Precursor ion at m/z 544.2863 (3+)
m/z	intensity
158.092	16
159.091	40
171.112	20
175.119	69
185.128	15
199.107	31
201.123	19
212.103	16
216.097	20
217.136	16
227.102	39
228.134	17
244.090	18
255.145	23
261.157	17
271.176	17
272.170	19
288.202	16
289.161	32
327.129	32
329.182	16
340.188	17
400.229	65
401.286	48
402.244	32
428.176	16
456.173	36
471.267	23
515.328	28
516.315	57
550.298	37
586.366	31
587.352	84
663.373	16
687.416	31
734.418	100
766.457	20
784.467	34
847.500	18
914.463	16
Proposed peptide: AGVTPNDEIFADILR (confidence 99%)
Mods: none
Precursor mass error: +0.5 ppm
Share of listed intensity explained: 45%
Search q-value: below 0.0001
Species: Ruegeria pomeroyi
Precursor neutral mass: 1629.837 Da
Residues whose order the peaks leave open: A1-V3, P5-E8
Fragment ions: 158.092 (y1-NH3); 175.119 (y1); 228.134 (b3); 271.176 (y2-NH3); 288.202 (y2); 327.129 (int PND); 329.182 (b4); 401.286 (y3); 428.176 (int TPND); 456.173 (int PNDE); 516.315 (y4); 587.352 (y5); 734.418 (y6); 847.500 (y7)
Probable second peptide in the scan: NEWTGWAPTALLGGR (3+), giving 289.161 (y3); 402.244 (y4); 515.328 (y5); 586.366 (y6); 687.416 (y7); 784.467 (y8)

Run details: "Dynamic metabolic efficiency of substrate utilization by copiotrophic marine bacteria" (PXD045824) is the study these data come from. The study's record names Alteromonas macleodii and Ruegeria pomeroyi DSS-3. Sample conditions: strain: DSS-3; material: cells; medium: glucose + acetate. Protein digestion was performed with trypsin. Spectra from Orbitrap Fusion.